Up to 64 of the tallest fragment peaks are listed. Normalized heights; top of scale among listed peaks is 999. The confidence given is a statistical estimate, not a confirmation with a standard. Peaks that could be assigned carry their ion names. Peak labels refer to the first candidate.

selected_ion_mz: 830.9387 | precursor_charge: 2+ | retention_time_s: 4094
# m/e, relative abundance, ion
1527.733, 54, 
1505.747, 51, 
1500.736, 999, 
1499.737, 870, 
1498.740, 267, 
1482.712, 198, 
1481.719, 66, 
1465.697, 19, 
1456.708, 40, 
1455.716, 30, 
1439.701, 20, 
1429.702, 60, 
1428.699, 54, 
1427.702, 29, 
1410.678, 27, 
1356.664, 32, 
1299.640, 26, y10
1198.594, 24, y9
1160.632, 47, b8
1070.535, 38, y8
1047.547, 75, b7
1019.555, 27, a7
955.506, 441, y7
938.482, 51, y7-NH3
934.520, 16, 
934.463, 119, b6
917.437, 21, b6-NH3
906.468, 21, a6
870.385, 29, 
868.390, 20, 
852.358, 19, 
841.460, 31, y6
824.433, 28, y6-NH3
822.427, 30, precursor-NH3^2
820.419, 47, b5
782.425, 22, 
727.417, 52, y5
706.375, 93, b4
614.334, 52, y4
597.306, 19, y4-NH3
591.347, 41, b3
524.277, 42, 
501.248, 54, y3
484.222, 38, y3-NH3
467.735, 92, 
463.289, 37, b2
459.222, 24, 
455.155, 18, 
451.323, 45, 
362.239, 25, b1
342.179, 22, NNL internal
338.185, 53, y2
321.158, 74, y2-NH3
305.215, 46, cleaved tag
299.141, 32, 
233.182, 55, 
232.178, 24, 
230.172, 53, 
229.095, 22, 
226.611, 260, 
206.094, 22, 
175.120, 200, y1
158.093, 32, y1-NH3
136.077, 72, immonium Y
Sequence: [TMTpro]-GTQDNNLLYYR (secure)
Formula: C67[13C]7H114N18[15N]2O23; Mass error: +5.2 ppm; Explained intensity: 35%; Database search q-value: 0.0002; Residues the ladder does not order: none

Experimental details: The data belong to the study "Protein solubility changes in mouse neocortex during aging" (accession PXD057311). This sample is of Mus musculus origin. Experimental condition: run type: fraction series; material: neocortex; fraction: basic pH fraction 64. Protein digestion was performed with trypsin. Spectra were recorded on Orbitrap Exploris 480 using HCD fragmentation.